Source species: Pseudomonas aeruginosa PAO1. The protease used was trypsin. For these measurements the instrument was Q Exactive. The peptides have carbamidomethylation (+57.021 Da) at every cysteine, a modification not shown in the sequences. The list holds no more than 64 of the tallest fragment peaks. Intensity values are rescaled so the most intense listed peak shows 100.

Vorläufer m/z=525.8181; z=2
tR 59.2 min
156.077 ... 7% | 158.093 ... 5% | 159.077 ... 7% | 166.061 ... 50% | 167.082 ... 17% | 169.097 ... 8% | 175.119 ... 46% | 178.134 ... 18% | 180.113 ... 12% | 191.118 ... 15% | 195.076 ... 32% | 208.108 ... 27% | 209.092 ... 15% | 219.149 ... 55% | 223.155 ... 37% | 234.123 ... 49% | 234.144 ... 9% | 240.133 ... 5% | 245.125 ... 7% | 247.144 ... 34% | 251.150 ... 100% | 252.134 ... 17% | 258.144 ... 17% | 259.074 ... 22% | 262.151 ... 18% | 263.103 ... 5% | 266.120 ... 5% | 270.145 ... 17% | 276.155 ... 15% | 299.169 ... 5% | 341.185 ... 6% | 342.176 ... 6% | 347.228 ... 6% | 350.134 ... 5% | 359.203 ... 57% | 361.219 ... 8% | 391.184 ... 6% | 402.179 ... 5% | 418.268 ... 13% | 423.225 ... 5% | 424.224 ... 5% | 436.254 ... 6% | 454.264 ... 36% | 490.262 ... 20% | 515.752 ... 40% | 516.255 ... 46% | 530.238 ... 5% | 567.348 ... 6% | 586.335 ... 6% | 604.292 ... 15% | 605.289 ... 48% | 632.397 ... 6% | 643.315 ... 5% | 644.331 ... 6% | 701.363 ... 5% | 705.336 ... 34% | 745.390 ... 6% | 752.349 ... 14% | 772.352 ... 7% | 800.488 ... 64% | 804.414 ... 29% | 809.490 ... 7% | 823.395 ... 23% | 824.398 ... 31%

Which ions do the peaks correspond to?
251.150: b2, 800.488: y8, 223.155: a2, 418.268: y4, 234.144: y2, 632.397: y6, 347.228: y3

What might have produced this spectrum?
LHPATLAISK (near certain, 98%)